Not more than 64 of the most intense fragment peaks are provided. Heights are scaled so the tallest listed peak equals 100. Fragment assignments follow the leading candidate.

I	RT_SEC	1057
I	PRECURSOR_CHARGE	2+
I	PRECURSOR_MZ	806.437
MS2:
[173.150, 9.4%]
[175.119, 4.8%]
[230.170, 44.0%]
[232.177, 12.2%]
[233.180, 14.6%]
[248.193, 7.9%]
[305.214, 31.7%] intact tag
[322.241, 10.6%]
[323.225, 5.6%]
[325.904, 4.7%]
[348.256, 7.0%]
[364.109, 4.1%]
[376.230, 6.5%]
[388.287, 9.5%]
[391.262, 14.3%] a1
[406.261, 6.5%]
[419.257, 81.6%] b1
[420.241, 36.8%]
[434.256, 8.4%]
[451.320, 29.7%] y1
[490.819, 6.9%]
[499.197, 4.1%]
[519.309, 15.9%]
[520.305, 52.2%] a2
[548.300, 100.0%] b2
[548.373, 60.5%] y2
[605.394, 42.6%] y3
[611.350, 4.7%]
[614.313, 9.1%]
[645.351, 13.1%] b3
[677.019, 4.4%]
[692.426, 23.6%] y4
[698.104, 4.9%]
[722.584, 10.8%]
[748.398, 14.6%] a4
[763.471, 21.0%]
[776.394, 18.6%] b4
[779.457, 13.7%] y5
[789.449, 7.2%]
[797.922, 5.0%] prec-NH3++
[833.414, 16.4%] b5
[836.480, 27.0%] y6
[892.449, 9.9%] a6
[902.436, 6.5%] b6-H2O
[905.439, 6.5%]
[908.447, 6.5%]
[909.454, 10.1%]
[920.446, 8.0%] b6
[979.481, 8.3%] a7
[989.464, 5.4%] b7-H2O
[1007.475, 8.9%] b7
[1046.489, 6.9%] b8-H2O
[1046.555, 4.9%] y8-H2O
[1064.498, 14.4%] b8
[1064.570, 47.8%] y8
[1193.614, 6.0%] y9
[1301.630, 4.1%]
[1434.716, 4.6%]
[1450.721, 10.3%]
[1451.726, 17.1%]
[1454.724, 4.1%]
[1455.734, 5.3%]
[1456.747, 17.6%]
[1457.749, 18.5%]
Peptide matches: {"[+304.2071]-NEPMGSSGPK[+304.2071]": "very strong, 99%"}
PTMs: a TMTpro tag on the N-terminus and a TMTpro tag on K10 | Elemental formula: C56[13C]14H116N14[15N]4O22S | Calculated mass: 1610.8583 Da | Intensity explained: 63% | Cleavages seen: 9 of 9 | From protein: Transmembrane protein 132B (Tmem132b, A0A0G2K3D9) | Position in protein: 1011-1020 | Measured neutral mass: 1610.859 Da

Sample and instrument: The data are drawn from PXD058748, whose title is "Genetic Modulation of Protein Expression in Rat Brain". The sample was sourced from Rattus norvegicus. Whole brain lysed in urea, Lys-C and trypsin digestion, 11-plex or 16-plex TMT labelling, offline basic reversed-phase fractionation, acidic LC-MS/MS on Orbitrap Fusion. Sample details: material: whole brain. Cleavage enzyme: trypsin. The spectra come from Orbitrap Fusion, and fragmentation was by HCD.